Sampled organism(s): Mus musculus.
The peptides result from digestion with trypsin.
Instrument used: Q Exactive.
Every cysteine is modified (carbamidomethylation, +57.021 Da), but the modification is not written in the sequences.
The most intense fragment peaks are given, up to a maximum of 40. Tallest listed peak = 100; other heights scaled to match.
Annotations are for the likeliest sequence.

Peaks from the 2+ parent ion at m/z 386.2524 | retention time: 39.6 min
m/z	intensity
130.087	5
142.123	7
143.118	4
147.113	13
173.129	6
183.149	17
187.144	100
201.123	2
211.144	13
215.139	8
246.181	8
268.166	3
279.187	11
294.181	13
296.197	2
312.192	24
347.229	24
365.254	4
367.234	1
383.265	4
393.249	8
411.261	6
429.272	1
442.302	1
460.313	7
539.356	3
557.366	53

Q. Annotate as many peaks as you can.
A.
y1-NH3: 130.087
y1: 147.113
int(TV-CO): 173.129
int(IP-CO): 183.149
a2: 187.144
int(TV): 201.123
int(IP): 211.144
b2: 215.139
y2: 246.181
y5++: 279.187
b3-H2O: 294.181
b3: 312.192
y3: 347.229
int(PITV): 411.261
y4-H2O: 442.302
y4: 460.313
y5-H2O: 539.356
y5: 557.366

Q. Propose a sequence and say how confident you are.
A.
* TIPITVK | 0.98

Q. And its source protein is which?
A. Titin (Ttn, A2ASS6), residues 26580 to 26586.

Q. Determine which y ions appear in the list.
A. y1, y2, y3, y4 and y5.